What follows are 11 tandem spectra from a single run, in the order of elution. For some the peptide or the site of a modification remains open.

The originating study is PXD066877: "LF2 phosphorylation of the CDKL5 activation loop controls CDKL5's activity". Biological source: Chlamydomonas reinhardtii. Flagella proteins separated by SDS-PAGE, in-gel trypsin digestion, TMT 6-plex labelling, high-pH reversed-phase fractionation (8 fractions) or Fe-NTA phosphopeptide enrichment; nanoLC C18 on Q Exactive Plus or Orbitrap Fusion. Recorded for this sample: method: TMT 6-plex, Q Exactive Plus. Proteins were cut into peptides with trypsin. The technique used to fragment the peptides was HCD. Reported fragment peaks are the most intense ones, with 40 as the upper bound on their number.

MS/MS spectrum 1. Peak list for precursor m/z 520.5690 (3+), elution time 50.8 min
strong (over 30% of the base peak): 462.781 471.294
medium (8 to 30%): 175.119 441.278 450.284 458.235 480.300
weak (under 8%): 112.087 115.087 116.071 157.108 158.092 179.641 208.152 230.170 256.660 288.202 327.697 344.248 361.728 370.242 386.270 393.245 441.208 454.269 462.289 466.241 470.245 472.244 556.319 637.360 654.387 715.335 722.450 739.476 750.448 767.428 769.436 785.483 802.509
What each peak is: 112.09 is imm R-NH3, 157.11 is y1-H2O, 158.09 is y1-NH3, 175.12 is y1, 230.17 is whole tag, 327.70 is b5-H3PO4++, 386.27 is b1, 654.39 is b5-H3PO4
First choice: [TMT6plex]-RAGAS[Phospho]SPGS[Phospho]PAGR
Conf.: about even
Lower-ranked matches: [TMT6plex]-RAGAS[Phospho]S[Phospho]PGSPAGR (less likely); [TMT6plex]-RAGASS[Phospho]PGS[Phospho]PAGR (less likely)
The doubt is over which residue is modified.
Observed mass: 1558.685 Da

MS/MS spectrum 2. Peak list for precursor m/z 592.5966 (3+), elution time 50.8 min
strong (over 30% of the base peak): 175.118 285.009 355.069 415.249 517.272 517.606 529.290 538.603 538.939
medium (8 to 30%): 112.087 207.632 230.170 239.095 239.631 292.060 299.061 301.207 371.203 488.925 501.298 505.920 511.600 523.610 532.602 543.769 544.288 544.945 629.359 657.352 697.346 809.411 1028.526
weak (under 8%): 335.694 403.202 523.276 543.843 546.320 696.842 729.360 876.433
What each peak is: 112.09 is imm R-NH3, 175.12 is y1, 207.63 is y3-CH4SO++, 230.17 is whole tag, 239.63 is y3++, 301.21 is b1, 371.20 is y6-CH4SO++, 403.20 is y6++, 415.25 is b2, 501.30 is a3, 529.29 is b3, 629.36 is a4, 657.35 is b4
First choice: [TMT6plex]-ANNQM[Oxidation]S[Phospho]PTEM[Oxidation]RR
Conf.: highly likely
Lower-ranked matches: nothing close
Chemical formula: C63[13C]4H116N22[15N]O27PS2; Observed mass: 1774.768 Da; Order not shown by the fragments: M5-S6, P7-E9, M10-R11

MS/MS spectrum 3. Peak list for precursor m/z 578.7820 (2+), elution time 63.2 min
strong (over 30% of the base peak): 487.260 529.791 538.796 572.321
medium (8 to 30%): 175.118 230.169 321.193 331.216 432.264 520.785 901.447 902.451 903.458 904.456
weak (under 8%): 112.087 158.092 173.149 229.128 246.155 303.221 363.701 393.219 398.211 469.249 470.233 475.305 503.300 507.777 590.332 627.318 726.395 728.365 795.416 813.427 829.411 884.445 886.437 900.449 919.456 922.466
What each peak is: 112.09 is imm R-NH3, 158.09 is y1-NH3, 175.12 is y1, 229.13 is y2-NH3, 230.17 is whole tag, 246.16 is y2, 303.22 is a1, 331.22 is b1, 432.26 is b2, 469.25 is y5-H2O, 470.23 is y5-NH3, 475.31 is a3, 487.26 is y5, 503.30 is b3, 529.79 is precursor-H3PO4++, 572.32 is b4-H3PO4, 627.32 is y7-H3PO4, 726.40 is b6-H3PO4, 728.37 is y8-H3PO4, 813.43 is b7-H3PO4
First choice: [TMT6plex]-TTAS[Phospho]PGSAR
Conf.: almost certain
Lower-ranked matches: nothing close
Chemical formula: C41[13C]4H79N13[15N]O19P; Observed mass: 1155.549 Da; Order not shown by the fragments: P5-S7

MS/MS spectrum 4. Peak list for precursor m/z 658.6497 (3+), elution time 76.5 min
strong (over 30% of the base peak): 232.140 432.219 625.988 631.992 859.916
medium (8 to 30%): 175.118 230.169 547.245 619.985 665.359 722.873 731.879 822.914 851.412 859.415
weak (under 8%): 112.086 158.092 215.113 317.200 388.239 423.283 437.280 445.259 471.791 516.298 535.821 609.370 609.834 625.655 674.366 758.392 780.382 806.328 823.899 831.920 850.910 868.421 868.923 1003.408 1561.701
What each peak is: 112.09 is imm R-NH3, 158.09 is y1-NH3, 175.12 is y1, 215.11 is y2-NH3, 230.17 is whole tag, 232.14 is y2, 317.20 is b1, 388.24 is b2, 432.22 is y4, 437.28 is b5++, 445.26 is b3, 471.79 is b6-H3PO4++, 516.30 is b4, 535.82 is b7-H3PO4++, 547.25 is y5, 625.99 is precursor-H3PO4+++, 665.36 is b10-H3PO4++, 722.87 is b11-H3PO4++, 758.39 is b12-H3PO4++, 780.38 is y14-H3PO4++, 806.33 is y8, 822.91 is b13-H3PO4++, 1003.41 is y10-H3PO4
First choice: [TMT6plex]-SAGAK[TMT6plex]S[Phospho]QSGDDAEGR
Conf.: almost certain
Lower-ranked matches: nothing close
Chemical formula: C70[13C]8H131N22[15N]2O33P; Observed mass: 1972.927 Da; Order not shown by the fragments: S6-Q7, S8-D10, A12-E13

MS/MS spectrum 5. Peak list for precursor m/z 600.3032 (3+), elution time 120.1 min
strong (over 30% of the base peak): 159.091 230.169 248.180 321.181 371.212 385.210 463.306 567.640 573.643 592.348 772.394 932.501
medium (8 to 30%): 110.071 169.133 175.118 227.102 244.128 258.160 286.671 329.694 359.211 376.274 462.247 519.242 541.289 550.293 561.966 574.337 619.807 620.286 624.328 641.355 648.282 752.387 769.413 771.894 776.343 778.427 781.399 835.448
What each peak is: 159.09 is imm W, 230.17 is whole tag, 258.16 is b2++, 286.67 is b3++, 321.18 is b4-H3PO4++, 359.21 is b1, 376.27 is y1, 385.21 is b5-H3PO4++, 462.25 is b7-H3PO4++, 463.31 is y2, 567.64 is precursor-H3PO4+++, 574.34 is y3-H2O, 592.35 is y3, 619.81 is b9-H3PO4++, 641.36 is b4-H3PO4, 769.41 is b5-H3PO4, 778.43 is y4, 835.45 is y5, 932.50 is y6
First choice: [TMT6plex]-ERGS[Phospho]QPGWESK[TMT6plex]
Conf.: almost certain
Lower-ranked matches: nothing close
Chemical formula: C69[13C]8H122N19[15N]2O26P; Observed mass: 1797.888 Da; Order not shown by the fragments: S4-Q5

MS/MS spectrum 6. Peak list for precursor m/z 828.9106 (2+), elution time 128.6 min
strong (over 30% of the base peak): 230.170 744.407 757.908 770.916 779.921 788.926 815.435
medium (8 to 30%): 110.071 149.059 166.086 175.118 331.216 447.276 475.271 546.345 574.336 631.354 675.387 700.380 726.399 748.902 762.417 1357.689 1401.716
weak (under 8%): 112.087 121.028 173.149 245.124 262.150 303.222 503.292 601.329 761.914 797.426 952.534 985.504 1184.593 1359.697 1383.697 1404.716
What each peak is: 112.09 is imm R-NH3, 175.12 is y1, 230.17 is whole tag, 245.12 is y2-NH3, 262.15 is y2, 303.22 is a1, 331.22 is b1, 447.28 is a3, 475.27 is b3, 503.29 is y5, 546.35 is a4, 574.34 is b4, 631.35 is y7, 675.39 is b5, 744.41 is b6-H3PO4, 779.92 is precursor-H3PO4++, 797.43 is y9-H2O, 815.44 is y9, 985.50 is b9-H3PO4
First choice: [TMT6plex]-TGSVTS[Phospho]PSGAGALSR
Conf.: more likely than not
Lower-ranked matches: [TMT6plex]-TGSVTSPS[Phospho]GAGALSR (less likely)
The doubt is over which residue is modified.
Observed mass: 1655.807 Da

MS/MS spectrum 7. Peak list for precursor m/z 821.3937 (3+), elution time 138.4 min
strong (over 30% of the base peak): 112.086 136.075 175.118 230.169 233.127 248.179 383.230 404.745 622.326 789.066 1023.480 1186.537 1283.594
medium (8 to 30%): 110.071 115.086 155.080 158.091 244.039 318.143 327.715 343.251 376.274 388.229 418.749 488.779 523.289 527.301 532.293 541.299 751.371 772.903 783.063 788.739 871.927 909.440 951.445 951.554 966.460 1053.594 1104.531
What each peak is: 112.09 is imm R-NH3, 136.08 is imm Y, 158.09 is y1-NH3, 175.12 is y1, 230.17 is whole tag, 318.14 is internal PYG, 383.23 is b5-H3PO4++, 388.23 is y4, 418.75 is b6-H3PO4++, 541.30 is b9-H3PO4++, 622.33 is y6, 751.37 is y7, 871.93 is b16-H3PO4++, 909.44 is y9, 966.46 is y10, 1023.48 is y11, 1186.54 is y12, 1283.59 is y13
First choice: [TMT6plex]-QRPAT[Phospho]AGTSPYGGSAEAYAAAR
Conf.: almost certain
Lower-ranked matches: nothing close
Chemical formula: C99[13C]4H162N30[15N]O37P; Observed mass: 2461.159 Da; Order not shown by the fragments: Q1-S9, S14-A15, A17-Y18

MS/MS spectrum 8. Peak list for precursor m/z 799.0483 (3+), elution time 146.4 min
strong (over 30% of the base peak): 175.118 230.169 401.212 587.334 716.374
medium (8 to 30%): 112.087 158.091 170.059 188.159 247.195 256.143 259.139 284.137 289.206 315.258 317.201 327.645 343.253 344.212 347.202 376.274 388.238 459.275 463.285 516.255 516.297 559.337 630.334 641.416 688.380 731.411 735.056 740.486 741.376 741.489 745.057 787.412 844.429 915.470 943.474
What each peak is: 112.09 is imm R-NH3, 230.17 is whole tag, 344.21 is b1, 376.27 is y1, 463.29 is a2, 731.41 is y4, 741.38 is b4
First choice: [TMT6plex]-NFYSM[Oxidation]PRPSSAT[Phospho]PEEK[TMT6plex]
Conf.: about even
Lower-ranked matches: [TMT6plex]-NFYSM[Oxidation]PRPSS[Phospho]ATPEEK[TMT6plex] (less likely); [TMT6plex]-NFYSM[Oxidation]PRPS[Phospho]SATPEEK[TMT6plex] (less likely); [TMT6plex]-NFY[Phospho]SM[Oxidation]PRPSSATPEEK[TMT6plex] (less likely)
The doubt is over which residue is modified.
Observed mass: 2394.123 Da

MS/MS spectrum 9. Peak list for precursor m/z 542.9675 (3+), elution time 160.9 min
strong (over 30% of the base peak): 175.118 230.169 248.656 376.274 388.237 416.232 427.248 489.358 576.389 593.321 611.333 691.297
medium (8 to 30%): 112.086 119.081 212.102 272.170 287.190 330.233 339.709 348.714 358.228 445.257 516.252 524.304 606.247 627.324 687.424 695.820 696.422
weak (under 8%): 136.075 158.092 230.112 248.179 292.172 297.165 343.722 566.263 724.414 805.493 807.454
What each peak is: 212.10 is internal TQ-H2O, 230.11 is internal TQ, 230.17 is whole tag, 287.19 is b1, 330.23 is a2, 343.72 is y4-H2O++, 358.23 is b2, 376.27 is y1, 427.25 is b3-H3PO4, 489.36 is y2, 524.30 is b4-H3PO4, 576.39 is y3, 611.33 is b5-H3PO4, 687.42 is y4-NH3, 691.30 is b5-H2O, 724.41 is b6-H3PO4, 805.49 is y5
First choice: [TMT6plex]-GAS[Phospho]PSLTQSIK[TMT6plex]
Conf.: highly likely
Lower-ranked matches: [TMT6plex]-GASPS[Phospho]LTQSIK[TMT6plex] (less likely)
The doubt is over which residue is modified.
Chemical formula: C62[13C]8H122N15[15N]2O24P; Observed mass: 1625.881 Da; Order not shown by the fragments: S3-L6, T7-Q8

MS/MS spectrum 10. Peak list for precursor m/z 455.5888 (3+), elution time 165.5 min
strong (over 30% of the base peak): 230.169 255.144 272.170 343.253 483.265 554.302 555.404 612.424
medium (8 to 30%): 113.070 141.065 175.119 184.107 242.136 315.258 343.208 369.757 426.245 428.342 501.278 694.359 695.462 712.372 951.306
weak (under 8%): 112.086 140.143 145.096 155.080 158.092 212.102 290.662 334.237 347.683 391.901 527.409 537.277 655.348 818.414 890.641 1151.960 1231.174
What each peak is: 112.09 is imm R-NH3, 158.09 is y1-NH3, 175.12 is y1, 230.17 is whole tag, 242.14 is y5-H3PO4++, 255.14 is y2-NH3, 272.17 is y2, 315.26 is a1, 343.21 is y3, 343.25 is b1, 426.25 is y4-H3PO4, 428.34 is a2, 483.27 is y5-H3PO4, 527.41 is a3, 554.30 is y6-H3PO4, 555.40 is b3, 612.42 is b4, 655.35 is y7-H3PO4, 695.46 is b5-H2O, 712.37 is y8-H3PO4
First choice: [TMT6plex]-LLVGTAGT[Phospho]APR
Conf.: almost certain
Lower-ranked matches: nothing close
Chemical formula: C54[13C]4H103N15[15N]O19P; Observed mass: 1363.745 Da; Order not shown by the fragments: L2-V3, T5-T8

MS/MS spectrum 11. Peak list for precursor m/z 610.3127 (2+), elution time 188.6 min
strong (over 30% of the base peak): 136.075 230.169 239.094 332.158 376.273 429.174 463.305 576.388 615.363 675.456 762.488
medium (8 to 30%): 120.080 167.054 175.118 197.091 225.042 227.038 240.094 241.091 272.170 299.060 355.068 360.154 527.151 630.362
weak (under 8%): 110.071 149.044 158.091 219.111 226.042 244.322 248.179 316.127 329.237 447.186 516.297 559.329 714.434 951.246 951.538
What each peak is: 136.08 is imm Y, 197.09 is b2-H3PO4, 230.17 is whole tag, 360.15 is b3-H3PO4, 376.27 is y1, 447.19 is b4-H3PO4, 463.31 is y2, 527.15 is b4-H2O, 576.39 is y3, 675.46 is y4, 762.49 is y5
First choice: [Acetyl]-AT[Phospho]YSVISK[TMT6plex]
Conf.: almost certain
Lower-ranked matches: nothing close
Chemical formula: C49[13C]4H88N10[15N]O19P; Observed mass: 1218.611 Da; Order not shown by the fragments: A1-Y3